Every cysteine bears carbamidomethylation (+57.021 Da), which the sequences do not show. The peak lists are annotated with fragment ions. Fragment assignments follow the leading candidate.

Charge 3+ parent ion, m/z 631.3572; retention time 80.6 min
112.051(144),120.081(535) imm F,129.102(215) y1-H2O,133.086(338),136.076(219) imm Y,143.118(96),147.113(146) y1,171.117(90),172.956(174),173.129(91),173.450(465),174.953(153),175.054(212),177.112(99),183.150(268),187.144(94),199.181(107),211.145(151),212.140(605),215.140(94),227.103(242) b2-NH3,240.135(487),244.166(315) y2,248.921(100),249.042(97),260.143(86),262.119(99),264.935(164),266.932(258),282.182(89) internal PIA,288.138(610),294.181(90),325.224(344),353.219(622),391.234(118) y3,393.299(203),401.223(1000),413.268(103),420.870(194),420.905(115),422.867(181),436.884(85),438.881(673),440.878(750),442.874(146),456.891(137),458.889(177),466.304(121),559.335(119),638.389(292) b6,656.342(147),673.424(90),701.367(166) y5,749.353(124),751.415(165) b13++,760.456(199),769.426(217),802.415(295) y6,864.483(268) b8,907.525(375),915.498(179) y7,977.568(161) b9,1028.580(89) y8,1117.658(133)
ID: KDPIALPEILTYFFPK 0.99
Mods: none; Formula: C94H142N18O23; Precursor mass error: +0.1 ppm; Cleavages seen: 8 of 15; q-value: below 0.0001; Observed mass: 1891.050 Da; Order taken from the database: K1-L6, P7-E8, Y12-F13

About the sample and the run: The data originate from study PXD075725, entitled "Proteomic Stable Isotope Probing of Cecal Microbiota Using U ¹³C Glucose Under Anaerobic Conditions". The proteins had been digested by trypsin. Precursors were fragmented using HCD; instrument: Orbitrap Fusion Lumos.